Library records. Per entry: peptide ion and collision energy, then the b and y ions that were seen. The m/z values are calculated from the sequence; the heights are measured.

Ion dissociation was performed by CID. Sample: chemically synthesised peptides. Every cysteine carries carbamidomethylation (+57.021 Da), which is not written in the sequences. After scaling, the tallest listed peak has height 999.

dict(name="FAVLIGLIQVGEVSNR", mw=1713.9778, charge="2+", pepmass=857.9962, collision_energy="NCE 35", msms={289.162: (96, "y_2"), 318.181: (50, "b_3"), 376.194: (284, "y_3"), 431.265: (124, "b_4"), 475.262: (293, "y_4"), 501.272: (46, "y_9^2+"), 544.349: (169, "b_5"), 586.325: (47, "y_11^2+"), 601.371: (155, "b_6"), 604.305: (423, "y_5"), 642.867: (52, "y_12^2+"), 661.326: (999, "y_6"), 699.409: (201, "y_13^2+"), 714.455: (525, "b_7"), 748.943: (78, "y_14^2+"), 760.395: (474, "y_7"), 784.462: (62, "y_15^2+"), 827.539: (616, "b_8"), 888.453: (625, "y_8"), 955.598: (298, "b_9"), 1001.537: (452, "y_9"), 1054.666: (645, "b_10"), 1111.687: (342, "b_11"), 1114.621: (149, "y_10"), 1171.643: (597, "y_11"), 1240.730: (205, "b_12"), 1284.727: (133, "y_12"), 1339.798: (346, "b_13"), 1397.811: (31, "y_13"), 1426.830: (175, "b_14"), 1496.880: (17, "y_14"), 1540.873: (13, "b_15"), 1567.917: (15, "y_15")})

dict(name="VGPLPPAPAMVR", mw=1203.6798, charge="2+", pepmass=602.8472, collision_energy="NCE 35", msms={175.119: (3, "y_1"), 254.150: (58, "b_3"), 274.187: (2, "y_2"), 367.234: (223, "b_4"), 371.207: (6, "y_7^2+"), 405.228: (3, "y_3"), 419.734: (549, "y_8^2+"), 464.287: (47, "b_5"), 476.265: (3, "y_4"), 476.276: (3, "y_9^2+"), 524.802: (175, "y_10^2+"), 553.313: (61, "y_11^2+"), 561.340: (9, "b_6"), 573.318: (28, "y_5"), 632.377: (26, "b_7"), 644.355: (4, "y_6"), 729.429: (5, "b_8"), 741.408: (77, "y_7"), 800.466: (4, "b_9"), 838.460: (999, "y_8"), 931.507: (7, "b_10"), 951.544: (13, "y_9"), 1030.575: (10, "b_11"), 1048.597: (2, "y_10")})

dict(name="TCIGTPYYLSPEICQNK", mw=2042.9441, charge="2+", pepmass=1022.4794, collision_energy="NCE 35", msms={375.170: (29, "b_3"), 389.214: (14, "y_3"), 432.191: (19, "b_4"), 488.232: (10, "y_8^2+"), 533.239: (66, "b_5"), 549.245: (104, "y_4"), 626.306: (2, "y_10^2+"), 630.292: (4, "b_6"), 662.329: (53, "y_5"), 707.837: (3, "y_11^2+"), 756.364: (55, "y_12^2+"), 791.372: (14, "y_6"), 793.355: (32, "b_7"), 806.887: (21, "y_13^2+"), 835.398: (31, "y_14^2+"), 888.424: (461, "y_7"), 891.940: (115, "y_15^2+"), 956.418: (52, "b_8"), 971.956: (16, "y_16^2+"), 975.456: (619, "y_8"), 1069.502: (117, "b_9"), 1088.541: (248, "y_9"), 1156.534: (88, "b_10"), 1251.604: (233, "y_10"), 1253.587: (10, "b_11"), 1382.630: (23, "b_12"), 1414.667: (40, "y_11"), 1495.714: (95, "b_13"), 1511.720: (999, "y_12"), 1612.768: (42, "y_13"), 1655.744: (14, "b_14"), 1669.789: (126, "y_14"), 1782.873: (24, "y_15"), 1783.803: (24, "b_15"), 1897.846: (14, "b_16")})

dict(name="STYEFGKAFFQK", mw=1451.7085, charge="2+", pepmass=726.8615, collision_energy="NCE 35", msms={275.171: (50, "y_2"), 352.150: (36, "b_3"), 407.193: (1, "b_7^2+"), 413.235: (7, "y_7^2+"), 422.240: (258, "y_3"), 481.193: (160, "b_4"), 486.769: (122, "y_8^2+"), 516.245: (6, "b_9^2+"), 551.290: (176, "y_9^2+"), 569.308: (259, "y_4"), 589.779: (20, "b_10^2+"), 628.261: (70, "b_5"), 632.822: (999, "y_10^2+"), 640.345: (488, "y_5"), 653.809: (8, "b_11^2+"), 683.346: (131, "y_11^2+"), 685.283: (42, "b_6"), 768.440: (134, "y_6"), 813.378: (54, "b_7"), 825.462: (776, "y_7"), 884.415: (139, "b_8"), 972.530: (786, "y_8"), 1031.483: (238, "b_9"), 1101.573: (266, "y_9"), 1178.552: (144, "b_10"), 1264.636: (102, "y_10"), 1306.610: (157, "b_11")})

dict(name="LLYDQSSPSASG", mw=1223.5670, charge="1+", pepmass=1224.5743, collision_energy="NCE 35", msms={390.239: (10, "b_3"), 418.193: (187, "y_5"), 505.225: (166, "y_6"), 505.266: (166, "b_4"), 592.257: (87, "y_7"), 633.324: (126, "b_5"), 720.316: (202, "y_8"), 720.356: (202, "b_6"), 807.388: (723, "b_7"), 835.343: (170, "y_9"), 904.441: (54, "b_8"), 991.473: (185, "b_9"), 998.406: (297, "y_10"), 1062.510: (999, "b_10"), 1111.490: (13, "y_11"), 1149.542: (704, "b_11")})

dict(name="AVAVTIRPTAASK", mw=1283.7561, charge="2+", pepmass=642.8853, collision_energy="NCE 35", msms={234.145: (91, "y_2"), 242.150: (182, "b_3"), 305.182: (42, "y_3"), 341.218: (65, "b_4"), 356.229: (14, "b_7^2+"), 376.219: (48, "y_4"), 422.256: (19, "y_8^2+"), 442.266: (48, "b_5"), 455.279: (31, "b_9^2+"), 472.780: (159, "y_9^2+"), 477.267: (26, "y_5"), 490.798: (14, "b_10^2+"), 522.314: (259, "y_10^2+"), 526.317: (36, "b_11^2+"), 555.350: (21, "b_6"), 557.833: (999, "y_11^2+"), 569.833: (41, "b_12^2+"), 574.320: (292, "y_6"), 607.367: (157, "y_12^2+"), 711.451: (371, "b_7"), 730.421: (256, "y_7"), 808.504: (18, "b_8"), 843.505: (277, "y_8"), 909.552: (77, "b_9"), 944.552: (754, "y_9"), 980.589: (110, "b_10"), 1043.621: (178, "y_10"), 1051.626: (339, "b_11"), 1114.658: (274, "y_11"), 1138.658: (269, "b_12"), 1213.726: (1, "y_12")})

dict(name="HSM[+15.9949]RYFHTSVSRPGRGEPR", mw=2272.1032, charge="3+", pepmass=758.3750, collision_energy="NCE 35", msms={225.098: (5, "b_2"), 272.172: (749, "y_2"), 384.709: (24, "y_7^2+"), 401.214: (13, "y_3"), 458.236: (103, "y_4"), 462.760: (28, "y_8^2+"), 488.216: (21, "b_7^2+"), 506.276: (33, "y_9^2+"), 528.235: (34, "b_4"), 555.810: (22, "y_10^2+"), 582.256: (60, "b_9^2+"), 599.326: (14, "y_11^2+"), 614.337: (40, "y_5"), 631.790: (52, "b_10^2+"), 649.850: (32, "y_12^2+"), 671.358: (75, "y_6"), 675.306: (70, "b_11^2+"), 691.298: (45, "b_5"), 753.357: (65, "b_12^2+"), 768.411: (140, "y_7"), 838.366: (17, "b_6"), 908.445: (73, "b_15^2+"), 924.512: (25, "y_8"), 936.955: (657, "b_16^2+"), 951.496: (7, "y_16^2+"), 975.425: (35, "b_7"), 1001.477: (999, "b_17^2+"), 1011.544: (28, "y_9"), 1076.473: (12, "b_8"), 1262.573: (12, "b_10"), 1659.781: (5, "b_14")})

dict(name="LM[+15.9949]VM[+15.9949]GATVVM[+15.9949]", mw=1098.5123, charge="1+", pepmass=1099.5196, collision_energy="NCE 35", msms={360.195: (28, "b_3"), 364.190: (5, "y_3"), 465.238: (44, "y_4"), 507.231: (121, "b_4"), 536.275: (28, "y_5"), 564.252: (39, "b_5"), 593.296: (118, "y_6"), 635.289: (258, "b_6"), 736.337: (204, "b_7"), 740.332: (122, "y_7"), 835.405: (999, "b_8"), 839.400: (223, "y_8"), 934.474: (809, "b_9"), 986.436: (11, "y_9")})

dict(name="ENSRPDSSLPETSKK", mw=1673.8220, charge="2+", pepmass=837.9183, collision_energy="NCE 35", msms={244.093: (15, "b_2"), 275.208: (18, "y_2"), 331.125: (7, "b_3"), 362.240: (43, "y_3"), 445.253: (19, "y_8^2+"), 463.287: (152, "y_4"), 487.226: (148, "b_4"), 493.731: (3, "b_9^2+"), 592.330: (38, "y_5"), 657.302: (20, "b_12^2+"), 672.859: (41, "y_12^2+"), 689.383: (635, "y_6"), 699.306: (885, "b_6"), 716.376: (85, "y_13^2+"), 764.866: (372, "b_14^2+"), 786.338: (28, "b_7"), 802.467: (88, "y_7"), 873.370: (83, "b_8"), 889.499: (31, "y_8"), 976.531: (648, "y_9"), 986.454: (999, "b_9"), 1091.558: (9, "y_10"), 1188.611: (130, "y_11"), 1212.549: (359, "b_11"), 1313.597: (189, "b_12"), 1400.629: (212, "b_13"), 1528.724: (179, "b_14"), 1545.787: (4, "y_14")})